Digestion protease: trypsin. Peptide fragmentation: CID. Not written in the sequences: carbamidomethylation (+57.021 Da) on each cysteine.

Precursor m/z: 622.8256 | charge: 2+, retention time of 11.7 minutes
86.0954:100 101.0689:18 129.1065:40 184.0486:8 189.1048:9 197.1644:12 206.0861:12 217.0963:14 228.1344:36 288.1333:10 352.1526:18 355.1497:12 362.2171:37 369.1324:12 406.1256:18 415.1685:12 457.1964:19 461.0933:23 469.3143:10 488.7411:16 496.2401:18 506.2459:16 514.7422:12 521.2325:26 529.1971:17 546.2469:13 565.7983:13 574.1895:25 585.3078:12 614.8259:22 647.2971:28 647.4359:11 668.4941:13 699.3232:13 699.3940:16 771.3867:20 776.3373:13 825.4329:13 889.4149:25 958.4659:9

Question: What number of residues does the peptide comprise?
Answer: The peptide has 10 residues.

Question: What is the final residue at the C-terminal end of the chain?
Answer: Arginine, i.e. R.

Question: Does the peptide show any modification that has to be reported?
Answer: No, none to report.

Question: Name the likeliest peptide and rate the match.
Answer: NLKIETNPCR
Reliability: very high, 99%

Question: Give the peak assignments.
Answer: imm(L/I) at 86.0954 | b2 at 228.1344 | y3-NH3 at 415.1685 | b4 at 469.3143 | y4 at 546.2469 | y9^2 at 565.7983 | y5 at 647.2971 | b6 at 699.3940 | y6 at 776.3373 | y7 at 889.4149

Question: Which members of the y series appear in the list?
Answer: y4, y5, y6, y7 and y9.

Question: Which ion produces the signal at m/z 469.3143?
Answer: At m/z 469.3143 the ion is b4, which denotes the first 4 residues (NLKI), charge 1+.